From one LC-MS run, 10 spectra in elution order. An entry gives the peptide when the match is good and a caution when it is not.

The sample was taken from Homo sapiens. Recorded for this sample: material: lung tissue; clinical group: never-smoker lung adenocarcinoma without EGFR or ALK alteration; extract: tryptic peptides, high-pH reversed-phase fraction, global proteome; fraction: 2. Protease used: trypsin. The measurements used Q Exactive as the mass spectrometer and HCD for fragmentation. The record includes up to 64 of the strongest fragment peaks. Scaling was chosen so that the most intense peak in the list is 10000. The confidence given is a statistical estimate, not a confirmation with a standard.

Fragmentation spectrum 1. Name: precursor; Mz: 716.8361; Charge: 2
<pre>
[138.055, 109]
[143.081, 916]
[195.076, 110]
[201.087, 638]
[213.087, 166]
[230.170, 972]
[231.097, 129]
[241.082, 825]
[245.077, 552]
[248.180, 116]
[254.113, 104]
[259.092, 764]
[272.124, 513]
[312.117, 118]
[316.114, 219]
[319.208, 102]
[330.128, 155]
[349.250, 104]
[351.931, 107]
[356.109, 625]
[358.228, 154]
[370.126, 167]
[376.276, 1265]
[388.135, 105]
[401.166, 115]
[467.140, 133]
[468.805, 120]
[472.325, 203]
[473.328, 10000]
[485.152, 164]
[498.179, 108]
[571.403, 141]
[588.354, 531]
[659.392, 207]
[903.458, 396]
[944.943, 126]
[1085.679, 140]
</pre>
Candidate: AAEEEDEADPK(+229.16) (confident)
Theoretical neutral mass: 1431.6568 Da; Bond coverage: 8 of 10; Protein: Parathymosin (PTMS, P20962); Species: Homo sapiens; Measured neutral mass: 1431.658 Da
Ions assigned: y2 at 473.328; y1 at 376.276; cleaved tag at 230.170; b2 at 143.081; internal EE-H2O at 241.082; internal EE at 259.092; internal AE at 201.087; internal ED at 245.077; y3 at 588.354; b3 at 272.124; y6 at 903.458; internal DEA at 316.114; y4 at 659.392; internal EEE-H2O at 370.126; internal DP at 213.087; internal AEE at 330.128; internal EE-CO at 231.097; internal AEE-H2O at 312.117; b4 at 401.166; internal EEE at 388.135; b3-H2O at 254.113

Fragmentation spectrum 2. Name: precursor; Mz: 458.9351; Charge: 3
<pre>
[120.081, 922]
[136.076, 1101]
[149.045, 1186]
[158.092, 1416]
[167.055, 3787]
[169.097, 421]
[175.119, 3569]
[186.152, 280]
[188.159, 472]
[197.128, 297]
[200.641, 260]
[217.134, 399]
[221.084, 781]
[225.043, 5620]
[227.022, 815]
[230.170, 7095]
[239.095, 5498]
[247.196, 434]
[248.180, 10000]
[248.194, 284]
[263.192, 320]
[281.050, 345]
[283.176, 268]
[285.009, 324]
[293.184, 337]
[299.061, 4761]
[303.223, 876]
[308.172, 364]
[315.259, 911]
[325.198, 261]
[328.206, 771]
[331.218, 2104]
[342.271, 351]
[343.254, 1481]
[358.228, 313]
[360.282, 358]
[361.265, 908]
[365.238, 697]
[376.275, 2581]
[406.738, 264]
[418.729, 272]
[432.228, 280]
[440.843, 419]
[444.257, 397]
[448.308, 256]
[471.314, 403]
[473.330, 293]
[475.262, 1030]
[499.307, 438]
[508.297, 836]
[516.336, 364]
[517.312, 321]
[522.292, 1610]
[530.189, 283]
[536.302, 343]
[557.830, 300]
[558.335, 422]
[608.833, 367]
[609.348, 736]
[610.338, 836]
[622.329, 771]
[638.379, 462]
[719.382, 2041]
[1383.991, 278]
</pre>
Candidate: (+229.16)-TPARPFGSVGR at M+1 (confident)
Theoretical neutral mass: 1372.7778 Da; Bond coverage: 7 of 10; Protein: Centrosomal protein of 170 kDa protein B (CEP170B, Q9Y4F5); Species: Homo sapiens; Measured neutral mass: 1373.783 Da (M+1 peak)
Ions assigned: cleaved tag at 230.170; y1 at 175.119; b1 at 331.218; y7 at 719.382; b8^2 at 522.292; y1-NH3 at 158.092; y5 at 475.262; Imm-F at 120.081; a1 at 303.223; b4^2 at 328.206; y6 at 622.329; b4-NH3 at 638.379; b3 at 499.307; a3 at 471.314; internal PAR at 325.198

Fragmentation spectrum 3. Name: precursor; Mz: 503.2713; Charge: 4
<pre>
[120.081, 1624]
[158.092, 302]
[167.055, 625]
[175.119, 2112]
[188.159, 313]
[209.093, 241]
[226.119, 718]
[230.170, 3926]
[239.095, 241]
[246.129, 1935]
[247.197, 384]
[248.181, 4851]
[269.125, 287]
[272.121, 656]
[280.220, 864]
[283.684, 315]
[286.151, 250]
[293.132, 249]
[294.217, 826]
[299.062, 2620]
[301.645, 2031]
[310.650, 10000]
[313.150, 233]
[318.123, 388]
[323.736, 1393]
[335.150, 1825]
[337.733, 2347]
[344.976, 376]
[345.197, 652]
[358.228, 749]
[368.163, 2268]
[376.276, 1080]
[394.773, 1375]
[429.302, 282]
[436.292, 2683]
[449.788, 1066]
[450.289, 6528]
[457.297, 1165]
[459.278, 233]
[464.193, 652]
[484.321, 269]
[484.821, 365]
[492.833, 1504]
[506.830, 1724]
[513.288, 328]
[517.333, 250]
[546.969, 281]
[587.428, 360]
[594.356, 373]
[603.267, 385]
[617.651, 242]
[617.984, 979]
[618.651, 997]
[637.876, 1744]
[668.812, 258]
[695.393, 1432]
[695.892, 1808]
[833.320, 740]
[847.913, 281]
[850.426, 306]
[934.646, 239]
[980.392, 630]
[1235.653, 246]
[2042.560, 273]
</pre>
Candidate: (+229.16)-K(+229.16)SPQIFDDERC(+57.02)R at M+1 (confident)
Theoretical neutral mass: 2008.0566 Da; Bond coverage: 9 of 11; Protein: Unconventional myosin-Id (MYO1D, O94832); Species: Homo sapiens; Measured neutral mass: 2009.056 Da (M+1 peak)
Ions assigned: y4^2 at 310.650; b4^2 at 450.289; cleaved tag at 230.170; b2^2 at 337.733; y5^2 at 368.163; y1 at 175.119; y4-H2O^2 at 301.645; y3^2 at 246.129; y2 at 335.150; b8^2 isotope at 695.892; b7^2 at 637.876; b5^2 at 506.830; Imm-F at 120.081; b8^2 at 695.393; b1^2 at 294.217; y6-NH3 at 833.320; internal PQ at 226.119; y7-NH3 at 980.392; y2-NH3 at 318.123; y4-NH3 at 603.267; b1 at 587.428; y1-NH3 at 158.092; internal ER at 286.151; internal SPQ at 313.150

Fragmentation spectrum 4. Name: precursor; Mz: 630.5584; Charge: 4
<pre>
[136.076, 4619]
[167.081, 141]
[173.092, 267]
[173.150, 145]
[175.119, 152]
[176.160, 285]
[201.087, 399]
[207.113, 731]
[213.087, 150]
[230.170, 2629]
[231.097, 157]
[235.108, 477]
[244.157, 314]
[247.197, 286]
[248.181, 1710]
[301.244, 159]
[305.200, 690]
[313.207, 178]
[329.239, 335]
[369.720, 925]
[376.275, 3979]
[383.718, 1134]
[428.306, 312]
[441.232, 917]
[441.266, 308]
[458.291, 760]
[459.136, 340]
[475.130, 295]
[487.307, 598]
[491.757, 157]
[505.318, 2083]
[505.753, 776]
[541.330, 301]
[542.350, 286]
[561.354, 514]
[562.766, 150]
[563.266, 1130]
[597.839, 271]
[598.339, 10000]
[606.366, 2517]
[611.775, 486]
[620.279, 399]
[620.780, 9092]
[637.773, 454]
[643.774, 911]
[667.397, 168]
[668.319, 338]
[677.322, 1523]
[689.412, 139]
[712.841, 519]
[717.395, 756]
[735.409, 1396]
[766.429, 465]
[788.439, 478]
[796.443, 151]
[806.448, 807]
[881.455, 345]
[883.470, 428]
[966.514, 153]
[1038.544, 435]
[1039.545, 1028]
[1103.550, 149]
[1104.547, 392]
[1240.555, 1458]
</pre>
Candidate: unknown
Measured neutral mass: 2518.204 Da

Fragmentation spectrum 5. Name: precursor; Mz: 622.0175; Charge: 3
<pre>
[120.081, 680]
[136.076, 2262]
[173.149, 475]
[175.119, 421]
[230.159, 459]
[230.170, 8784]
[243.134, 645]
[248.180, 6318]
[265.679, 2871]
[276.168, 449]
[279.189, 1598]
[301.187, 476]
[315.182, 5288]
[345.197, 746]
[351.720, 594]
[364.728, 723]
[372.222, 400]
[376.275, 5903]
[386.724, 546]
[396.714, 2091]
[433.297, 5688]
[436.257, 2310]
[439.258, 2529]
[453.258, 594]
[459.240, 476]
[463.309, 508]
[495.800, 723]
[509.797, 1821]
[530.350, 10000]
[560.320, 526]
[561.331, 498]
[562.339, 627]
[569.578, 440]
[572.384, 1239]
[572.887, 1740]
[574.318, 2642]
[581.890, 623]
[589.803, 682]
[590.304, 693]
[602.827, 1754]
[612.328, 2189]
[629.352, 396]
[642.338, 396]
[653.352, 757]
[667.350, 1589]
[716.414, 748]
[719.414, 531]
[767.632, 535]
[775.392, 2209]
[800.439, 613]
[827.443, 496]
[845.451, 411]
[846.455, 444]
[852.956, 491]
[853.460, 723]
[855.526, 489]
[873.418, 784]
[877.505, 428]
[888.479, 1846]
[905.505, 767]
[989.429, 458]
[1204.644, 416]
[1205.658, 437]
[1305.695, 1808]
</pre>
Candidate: (+229.16)-QRDYILEGEPGK(+229.16) at M+1 (confident)
Theoretical neutral mass: 1862.0304 Da; Bond coverage: 9 of 11; Protein: Signal recognition particle subunit SRP68 (SRP68, Q9UHB9); Species: Homo sapiens; Measured neutral mass: 1863.031 Da (M+1 peak)
Ions assigned: y3 at 530.350; cleaved tag at 230.170; y1 at 376.275; y2 at 433.297; b3^2 at 315.182; y3^2 at 265.679; b7^2 at 574.318; Imm-Y at 136.076; b4-NH3 at 775.392; b3-NH3 at 612.328; b4^2 at 396.714; b5-NH3 at 888.479; b6^2 at 509.797; b8^2 at 602.827; b9^2 at 667.350; b5 at 905.505; y5 at 716.414; internal LE at 243.134; b5^2 at 453.258; y6-H2O at 827.443; y6 isotope at 846.455; a5 at 877.505; b8 at 1204.644; y6 at 845.451; b3 at 629.352

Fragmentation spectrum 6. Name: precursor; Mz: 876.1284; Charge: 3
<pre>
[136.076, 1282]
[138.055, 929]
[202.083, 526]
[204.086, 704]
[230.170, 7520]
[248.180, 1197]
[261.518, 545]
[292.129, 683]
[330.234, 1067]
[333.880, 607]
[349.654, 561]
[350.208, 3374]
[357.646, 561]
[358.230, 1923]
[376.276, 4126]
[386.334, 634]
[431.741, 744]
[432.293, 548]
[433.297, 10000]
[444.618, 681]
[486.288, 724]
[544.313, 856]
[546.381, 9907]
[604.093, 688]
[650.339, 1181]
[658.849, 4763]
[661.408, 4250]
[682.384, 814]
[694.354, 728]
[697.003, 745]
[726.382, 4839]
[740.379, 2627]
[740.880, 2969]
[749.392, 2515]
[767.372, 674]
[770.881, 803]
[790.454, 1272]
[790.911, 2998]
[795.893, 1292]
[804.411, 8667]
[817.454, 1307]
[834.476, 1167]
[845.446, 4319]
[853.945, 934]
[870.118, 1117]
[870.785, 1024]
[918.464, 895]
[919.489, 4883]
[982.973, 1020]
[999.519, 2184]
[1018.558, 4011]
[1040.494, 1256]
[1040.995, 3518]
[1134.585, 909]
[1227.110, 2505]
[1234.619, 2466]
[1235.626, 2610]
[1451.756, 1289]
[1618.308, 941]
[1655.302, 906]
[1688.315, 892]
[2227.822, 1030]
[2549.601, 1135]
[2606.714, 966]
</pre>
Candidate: (+229.16)-QQGRYPGVSNYQVEEDIGK(+229.16) at M+1 (confident)
Theoretical neutral mass: 2624.3600 Da; Bond coverage: 13 of 18; Protein: NEDD8-activating enzyme E1 regulatory subunit (NAE1, Q13564); Species: Homo sapiens; Measured neutral mass: 2625.363 Da (M+1 peak)
Ions assigned: y2 at 433.297; y3 at 546.381; b12^2 at 804.411; cleaved tag at 230.170; y6 at 919.489; b10^2 at 658.849; b5-NH3 at 845.446; y4 at 661.408; y1 at 376.276; y7 at 1018.558; b16^2 isotope at 1040.995; b4^2 at 350.208; b11^2 isotope at 740.880; b11^2 at 740.379; b7-NH3 at 999.519; b1 at 358.230; b12-NH3^2 at 795.893; Imm-Y at 136.076; y5 at 790.454; b16^2 at 1040.494; b10-NH3^2 at 650.339; precursor-NH3^3 at 870.118; a1 at 330.234; b13^2 at 853.945; y18^2 at 1134.585; b14^2 at 918.464; b4-NH3 at 682.384; b5^2 at 431.741; b2 at 486.288; internal YQ at 292.129; internal SN at 202.083

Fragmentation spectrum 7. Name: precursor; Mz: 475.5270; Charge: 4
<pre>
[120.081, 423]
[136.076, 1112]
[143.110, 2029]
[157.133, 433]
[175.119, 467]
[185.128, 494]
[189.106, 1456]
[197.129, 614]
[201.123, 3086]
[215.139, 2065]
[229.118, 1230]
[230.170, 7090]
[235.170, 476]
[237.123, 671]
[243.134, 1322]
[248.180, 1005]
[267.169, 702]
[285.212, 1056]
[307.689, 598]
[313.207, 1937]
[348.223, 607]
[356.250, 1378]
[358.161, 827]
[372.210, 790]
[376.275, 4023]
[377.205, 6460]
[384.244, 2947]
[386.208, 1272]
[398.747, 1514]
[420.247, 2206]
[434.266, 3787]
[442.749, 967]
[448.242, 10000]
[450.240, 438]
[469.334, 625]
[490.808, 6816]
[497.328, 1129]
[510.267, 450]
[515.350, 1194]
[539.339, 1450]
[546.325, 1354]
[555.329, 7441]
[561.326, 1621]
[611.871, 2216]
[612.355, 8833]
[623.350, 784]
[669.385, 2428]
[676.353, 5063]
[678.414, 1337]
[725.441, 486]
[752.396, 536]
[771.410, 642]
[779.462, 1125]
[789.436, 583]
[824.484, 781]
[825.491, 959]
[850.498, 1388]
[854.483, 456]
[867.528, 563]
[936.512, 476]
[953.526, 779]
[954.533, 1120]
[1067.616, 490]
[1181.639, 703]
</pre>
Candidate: (+229.16)-M(+15.99)ALDIEIATYRK(+229.16) at M+1 (confident)
Theoretical neutral mass: 1897.0749 Da; Bond coverage: 10 of 11; Measured neutral mass: 1898.079 Da (M+1 peak)
Ions assigned: b2 at 448.242; b4-CH4SO at 612.355; y7^2 at 555.329; cleaved tag at 230.170; y6^2 at 490.808; b1 at 377.205; b4 at 676.353; y1 at 376.275; y5^2 at 434.266; internal LD-CO at 201.123; b2-CH4SO at 384.244; y9^2 at 669.385; y8^2 at 611.871; a2 at 420.247; internal IE-CO at 215.139; b3 at 561.326; y4^2 at 398.747; y5-NH3 at 850.498; y7-H2O^2 at 546.325; y3-NH3 at 678.414; internal IE at 243.134; internal LD at 229.118; y2-NH3 at 515.350; b3-CH4SO at 497.328; y4-NH3 at 779.462; Imm-Y at 136.076; internal DIE at 358.161; y3^2 at 348.223; b5 at 789.436; y5 at 867.528; internal AL at 185.128; b5-CH4SO at 725.441; b6-CH4SO at 854.483; internal AL-CO at 157.133

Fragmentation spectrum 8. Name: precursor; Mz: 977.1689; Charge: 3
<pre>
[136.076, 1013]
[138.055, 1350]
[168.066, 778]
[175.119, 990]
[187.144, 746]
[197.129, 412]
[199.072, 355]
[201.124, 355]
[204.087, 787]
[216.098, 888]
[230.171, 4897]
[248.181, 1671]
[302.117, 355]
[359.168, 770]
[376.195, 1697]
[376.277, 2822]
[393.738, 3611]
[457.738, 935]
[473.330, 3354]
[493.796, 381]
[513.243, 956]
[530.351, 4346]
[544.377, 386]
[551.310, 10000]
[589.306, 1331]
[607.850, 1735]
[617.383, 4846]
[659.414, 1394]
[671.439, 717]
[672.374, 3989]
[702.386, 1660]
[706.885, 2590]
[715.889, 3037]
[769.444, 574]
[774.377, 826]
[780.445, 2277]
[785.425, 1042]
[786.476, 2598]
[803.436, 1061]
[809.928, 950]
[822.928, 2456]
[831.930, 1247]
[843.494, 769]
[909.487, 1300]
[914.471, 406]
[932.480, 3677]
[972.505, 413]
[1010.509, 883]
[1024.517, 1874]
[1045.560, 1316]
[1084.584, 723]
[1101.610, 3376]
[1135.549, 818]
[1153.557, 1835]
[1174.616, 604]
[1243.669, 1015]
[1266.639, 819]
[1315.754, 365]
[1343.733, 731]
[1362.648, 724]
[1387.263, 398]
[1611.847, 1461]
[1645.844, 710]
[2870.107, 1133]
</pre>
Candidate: (+229.16)-RSVVDSLDIESMTIEDEYSGPK(+229.16) at M+1 (confident)
Theoretical neutral mass: 2927.4840 Da; Bond coverage: 16 of 21; Protein: Serine/threonine-protein phosphatase 5 (PPP5C, P53041); Species: Homo sapiens; Measured neutral mass: 2928.485 Da (M+1 peak)
Ions assigned: b8^2 at 551.310; cleaved tag at 230.171; y4 at 617.383; y3 at 530.351; b10^2 at 672.374; b5^2 at 393.738; b8 at 1101.610; y2 at 473.330; b11^2 at 715.889; y1 at 376.277; b5 at 786.476; b11-H2O^2 at 706.885; b13-H2O^2 at 822.928; y5 at 780.445; y7 at 1024.517; y8 at 1153.557; b9^2 at 607.850; y6 at 909.487; b13^2 at 831.930; Imm-Y at 136.076; b16^2 at 1010.509; y9 at 1266.639; y8-H2O at 1135.549; b10 at 1343.733; b8-NH3 at 1084.584; b4 at 671.439; b13-NH3 at 1645.844; b5-NH3 at 769.444; a3 at 544.377; b7^2 at 493.796; internal SL at 201.124

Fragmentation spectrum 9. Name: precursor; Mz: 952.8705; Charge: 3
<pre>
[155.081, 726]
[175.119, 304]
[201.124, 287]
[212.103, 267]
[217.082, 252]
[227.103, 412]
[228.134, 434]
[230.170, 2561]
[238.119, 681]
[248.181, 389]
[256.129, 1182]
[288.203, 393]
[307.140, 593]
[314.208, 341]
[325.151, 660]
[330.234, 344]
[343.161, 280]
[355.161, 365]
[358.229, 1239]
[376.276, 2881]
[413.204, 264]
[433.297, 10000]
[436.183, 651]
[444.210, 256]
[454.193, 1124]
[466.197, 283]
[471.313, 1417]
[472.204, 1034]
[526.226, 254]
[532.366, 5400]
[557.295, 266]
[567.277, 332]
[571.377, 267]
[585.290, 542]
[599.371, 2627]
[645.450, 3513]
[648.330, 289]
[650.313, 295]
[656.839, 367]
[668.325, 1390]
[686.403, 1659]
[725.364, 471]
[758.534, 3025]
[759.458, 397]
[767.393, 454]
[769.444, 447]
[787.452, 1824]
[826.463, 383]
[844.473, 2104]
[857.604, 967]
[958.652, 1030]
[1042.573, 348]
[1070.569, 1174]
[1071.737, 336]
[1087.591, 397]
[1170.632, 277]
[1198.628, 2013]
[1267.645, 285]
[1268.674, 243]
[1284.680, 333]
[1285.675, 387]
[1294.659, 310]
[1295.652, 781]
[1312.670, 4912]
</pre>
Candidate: (+229.16)-QLQSTGPEQNPGTSELTVLLVGK(+229.16) at M+2 (confident)
Theoretical neutral mass: 2853.5853 Da; Bond coverage: 17 of 22; Protein: GTPase IMAP family member 8 (GIMAP8, Q8ND71); Species: Homo sapiens; Measured neutral mass: 2855.590 Da (M+2 peak)
Ions assigned: y2 at 433.297; y3 at 532.366; b10 at 1312.670; y4 at 645.450; y5 at 758.534; y1 at 376.276; b3 at 599.371; cleaved tag at 230.170; b6 at 844.473; b9 at 1198.628; b5 at 787.452; b4 at 686.403; b2 at 471.313; b1 at 358.229; internal TGP at 256.129; b8 at 1070.569; internal PGTSE at 472.204; y7 at 958.652; y6 at 857.604; b10-NH3 at 1295.652; internal GP at 155.081; internal TGP-H2O at 238.119; internal PGTSEL at 585.290; b5-H2O at 769.444; internal PE at 227.103; a5 at 759.458; a10 isotope at 1285.675; b6-H2O at 826.463; internal PEQ at 355.161; a8 at 1042.573; a1 at 330.234; internal LTV at 314.208; y8 at 1071.737; a10 at 1284.680; b10-H2O at 1294.659; internal TV at 201.124; internal STGP at 343.161; a9 at 1170.632; a3 at 571.377; internal NP at 212.103; internal SE at 217.082

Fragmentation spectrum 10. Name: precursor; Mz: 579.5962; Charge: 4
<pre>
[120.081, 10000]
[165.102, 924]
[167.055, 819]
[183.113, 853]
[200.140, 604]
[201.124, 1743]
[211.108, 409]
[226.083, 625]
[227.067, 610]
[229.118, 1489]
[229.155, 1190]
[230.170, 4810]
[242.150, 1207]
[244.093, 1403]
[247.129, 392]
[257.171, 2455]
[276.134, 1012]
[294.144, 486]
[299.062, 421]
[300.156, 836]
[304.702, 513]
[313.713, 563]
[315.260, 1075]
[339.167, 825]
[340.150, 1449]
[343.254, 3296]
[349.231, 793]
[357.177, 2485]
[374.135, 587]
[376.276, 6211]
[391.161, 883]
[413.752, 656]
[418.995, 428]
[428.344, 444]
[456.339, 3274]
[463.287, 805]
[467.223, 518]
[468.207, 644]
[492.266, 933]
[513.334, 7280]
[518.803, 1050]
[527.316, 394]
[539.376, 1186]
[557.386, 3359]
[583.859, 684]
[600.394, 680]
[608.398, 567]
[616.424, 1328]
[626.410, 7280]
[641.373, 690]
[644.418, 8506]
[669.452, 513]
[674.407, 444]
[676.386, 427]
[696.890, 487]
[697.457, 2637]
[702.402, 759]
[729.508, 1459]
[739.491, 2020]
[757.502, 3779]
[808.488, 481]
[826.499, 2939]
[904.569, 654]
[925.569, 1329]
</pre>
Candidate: (+229.16)-LLTSLFQDLQVEALHK(+229.16) at M+2 (confident)
Theoretical neutral mass: 2312.3510 Da; Bond coverage: 15 of 15; Protein: E3 ubiquitin-protein ligase UBR4 (UBR4, Q5T4S7); Species: Homo sapiens; Measured neutral mass: 2314.356 Da (M+2 peak)
Ions assigned: Imm-F at 120.081; b4 at 644.418; y2 at 513.334; y1 at 376.276; cleaved tag at 230.170; b5 at 757.502; b3 at 557.386; b1 at 343.254; b2 at 456.339; y5 at 826.499; y4 at 697.457; internal QDL at 357.177; y2^2 at 257.171; b5-H2O at 739.491; internal SL at 201.124; internal DL at 229.118; a5 at 729.508; internal QD at 244.093; y6 at 925.569; a4 at 616.424; internal LQ at 242.150; b3-H2O at 539.376; a1 at 315.260; y7-NH3^2 at 518.803; internal FQ at 276.134; internal FQD at 391.161; internal SL-H2O at 183.113; internal VEA at 300.156; y6^2 at 463.287; y4^2 at 349.231; y9^2 at 641.373; y8^2 at 583.859; y5^2 at 413.752; b6 at 904.569; y3^2 at 313.713; y10-NH3^2 at 696.890; y5-H2O at 808.488; a2 at 428.344; y7^2 at 527.316